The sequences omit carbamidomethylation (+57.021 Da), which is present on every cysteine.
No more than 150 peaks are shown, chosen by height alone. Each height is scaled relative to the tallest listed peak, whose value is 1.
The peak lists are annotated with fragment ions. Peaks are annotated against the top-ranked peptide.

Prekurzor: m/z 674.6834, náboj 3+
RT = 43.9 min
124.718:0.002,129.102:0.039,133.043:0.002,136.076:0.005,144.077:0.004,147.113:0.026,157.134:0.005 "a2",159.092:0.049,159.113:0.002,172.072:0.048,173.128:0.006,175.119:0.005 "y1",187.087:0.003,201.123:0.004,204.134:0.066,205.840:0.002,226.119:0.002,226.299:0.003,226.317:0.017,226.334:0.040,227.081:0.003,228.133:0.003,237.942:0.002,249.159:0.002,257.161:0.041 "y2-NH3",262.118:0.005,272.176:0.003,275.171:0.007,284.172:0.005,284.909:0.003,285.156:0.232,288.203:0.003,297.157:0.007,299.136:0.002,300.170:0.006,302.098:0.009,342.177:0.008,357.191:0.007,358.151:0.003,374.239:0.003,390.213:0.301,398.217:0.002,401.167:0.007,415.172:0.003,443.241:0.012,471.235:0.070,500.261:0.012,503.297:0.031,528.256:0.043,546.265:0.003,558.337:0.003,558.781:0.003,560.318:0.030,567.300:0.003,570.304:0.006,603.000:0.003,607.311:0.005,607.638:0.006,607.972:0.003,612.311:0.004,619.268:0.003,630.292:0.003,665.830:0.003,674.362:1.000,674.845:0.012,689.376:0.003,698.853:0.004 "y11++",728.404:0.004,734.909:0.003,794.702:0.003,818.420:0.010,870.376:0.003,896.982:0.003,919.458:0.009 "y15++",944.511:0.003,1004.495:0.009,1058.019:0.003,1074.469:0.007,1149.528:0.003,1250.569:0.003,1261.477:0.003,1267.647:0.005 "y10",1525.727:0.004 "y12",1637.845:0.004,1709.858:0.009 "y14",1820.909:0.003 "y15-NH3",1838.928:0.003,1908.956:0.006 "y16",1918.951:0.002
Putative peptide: IAQALEELRSQHDEQVR [very likely]
Mods: none
Elemental formula: C84H140N28O30
Precursor mass error: -0.3 ppm
Matched intensity: 4%
Cleavages seen: 7 of 16
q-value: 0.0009
Protein match: Lamin B2 (Lmnb2, D3ZLC1)
Residues the ladder does not order: A4-L5, L8-V16
Likely also present: NTKWEMAAQLR (2+, m/z 674.34): y2 288.203, y5 558.337, y6 689.376, y7 818.420, y8 1004.495

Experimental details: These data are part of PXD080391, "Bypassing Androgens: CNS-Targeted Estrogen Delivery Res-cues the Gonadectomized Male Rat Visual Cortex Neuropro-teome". Sample origin: Rattus norvegicus. Conditions of this sample: strain: Brown Norway; material: visual cortex; treatment: orchiectomy. The protease used was trypsin. The instrument used was Orbitrap Exploris 480.